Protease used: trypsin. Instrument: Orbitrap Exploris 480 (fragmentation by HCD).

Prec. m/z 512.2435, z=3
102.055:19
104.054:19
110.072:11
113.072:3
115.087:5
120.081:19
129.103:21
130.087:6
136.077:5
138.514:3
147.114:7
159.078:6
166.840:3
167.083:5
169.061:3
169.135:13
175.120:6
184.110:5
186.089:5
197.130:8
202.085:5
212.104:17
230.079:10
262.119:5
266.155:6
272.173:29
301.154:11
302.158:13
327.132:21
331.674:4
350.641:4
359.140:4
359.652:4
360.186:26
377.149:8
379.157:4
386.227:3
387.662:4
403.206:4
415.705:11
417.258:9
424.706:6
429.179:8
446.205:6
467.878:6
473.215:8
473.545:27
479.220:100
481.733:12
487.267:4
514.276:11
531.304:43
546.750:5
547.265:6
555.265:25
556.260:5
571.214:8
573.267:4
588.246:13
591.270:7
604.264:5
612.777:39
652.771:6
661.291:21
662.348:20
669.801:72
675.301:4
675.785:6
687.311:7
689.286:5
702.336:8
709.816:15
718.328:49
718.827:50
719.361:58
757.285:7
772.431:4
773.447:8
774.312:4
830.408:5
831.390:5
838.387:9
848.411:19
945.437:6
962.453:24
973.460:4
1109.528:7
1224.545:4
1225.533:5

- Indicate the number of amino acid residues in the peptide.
  A total of 13 residues.

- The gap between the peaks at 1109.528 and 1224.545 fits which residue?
  It works out to 115.017, which fits aspartate (D) (residue mass 115.027).

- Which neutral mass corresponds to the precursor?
  1533.709 Da = 3 × (m/z − 1.00728).

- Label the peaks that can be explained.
  y1 +K at 147.114; y3 +NR at 417.258; y4 +N at 531.304; y4^2 at 266.155; y5 +M at 662.348; y5^2 at 331.674; y6 +G at 719.361; y6^2 at 360.186; y7 +E at 848.411; y7^2 at 424.706; y8 +N at 962.453; y8^2 at 481.733; y9 +F at 1109.528; y9^2 at 555.265; y10 +D at 1224.545; y10^2 at 612.777; y11^2 +N at 669.801; y12^2 +P at 718.328; y12^3 at 479.220; b2 +VP at 197.130; b5 +NDF at 573.267; b6 +N at 687.311; y1-H2O at 129.103; y1-NH3 at 130.087; y4-NH3 at 514.276; y6-NH3 at 702.336; y7-H2O at 830.408; y7-NH3 at 831.390; y7-H2O^2 at 415.705; y8-NH3 at 945.437; y8-NH3^2 at 473.215; y9-NH3^2 at 546.750; y10-NH3^2 at 604.264; y11-NH3^2 at 661.291; y12-NH3^2 at 709.816; a2 at 169.135; PN-CO internal at 184.110; ND-CO internal at 202.085; PN internal at 212.104; ND internal at 230.079; FN internal at 262.119; PND internal at 327.132; NDF internal at 377.149; PNDFN internal at 588.246; Imm-E at 102.055; Imm-M at 104.054; Imm-F at 120.081; y12^2 iso1 at 718.827

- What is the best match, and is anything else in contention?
  VPNDFNEGMNNRK
Posterior probability: 99%